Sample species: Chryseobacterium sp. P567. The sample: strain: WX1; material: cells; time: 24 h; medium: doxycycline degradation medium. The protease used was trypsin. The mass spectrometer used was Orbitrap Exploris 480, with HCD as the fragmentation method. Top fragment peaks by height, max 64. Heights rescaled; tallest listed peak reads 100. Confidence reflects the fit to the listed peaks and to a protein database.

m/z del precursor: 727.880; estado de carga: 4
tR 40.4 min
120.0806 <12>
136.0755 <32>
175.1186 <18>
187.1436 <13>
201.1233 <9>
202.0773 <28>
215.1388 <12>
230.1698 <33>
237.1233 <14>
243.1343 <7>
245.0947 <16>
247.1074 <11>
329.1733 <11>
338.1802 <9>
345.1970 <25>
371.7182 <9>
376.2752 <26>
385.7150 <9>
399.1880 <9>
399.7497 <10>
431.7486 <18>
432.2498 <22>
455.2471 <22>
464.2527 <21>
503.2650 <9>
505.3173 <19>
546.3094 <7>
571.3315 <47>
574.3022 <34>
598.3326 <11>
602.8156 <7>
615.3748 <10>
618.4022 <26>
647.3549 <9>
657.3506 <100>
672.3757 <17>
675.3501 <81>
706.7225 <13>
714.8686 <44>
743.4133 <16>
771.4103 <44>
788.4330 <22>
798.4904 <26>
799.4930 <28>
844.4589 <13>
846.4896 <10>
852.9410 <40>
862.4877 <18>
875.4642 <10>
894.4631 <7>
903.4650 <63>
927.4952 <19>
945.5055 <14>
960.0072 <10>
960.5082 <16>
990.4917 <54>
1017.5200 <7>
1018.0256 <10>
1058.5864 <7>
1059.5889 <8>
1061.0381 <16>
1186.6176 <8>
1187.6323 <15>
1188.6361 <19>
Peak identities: 175.12 y1+ +R; 338.18 y2+ +Y; 598.33 y4+ +LF; 571.33 y7++ +K(tmt)GE; 657.35 y9++ +GD; 714.87 y10++ +D; 771.41 y11++ +L; 852.94 y12++ +Y; 903.47 y13++ +T; 960.01 y14++ +I; 1017.52 y15++ +D; 1061.04 y16++ +S; 345.20 b1+ +(tmt)-N(deam); 503.27 b3+ +TG; 574.30 b4+ +A; 675.35 b5+ +T; 788.43 b6+ +I; 875.46 b7+ +S; 990.49 b8+ +D; 894.46 y13-H2O++; 1186.62 b10-H2O+; 546.31 a4+; 647.35 a5+; 187.14 int TI-CO; 201.12 int IS; 215.14 int TI; 243.13 int EL; 120.08 imm(F); 136.08 imm(Y); 230.17 tag ion; 960.51 y14++ isotope; 1018.03 y15++ isotope
Sequences that fit: {"(tmt)-N(deam)TGATISDITYLDGDK(tmt)GELFYR": "50%", "(tmt)-N(deam)TGATLSDITYLDGDK(tmt)GELFYR": "50%"}
I/L variants: identical fragment masses.
Precursor neutral mass: 2907.491 Da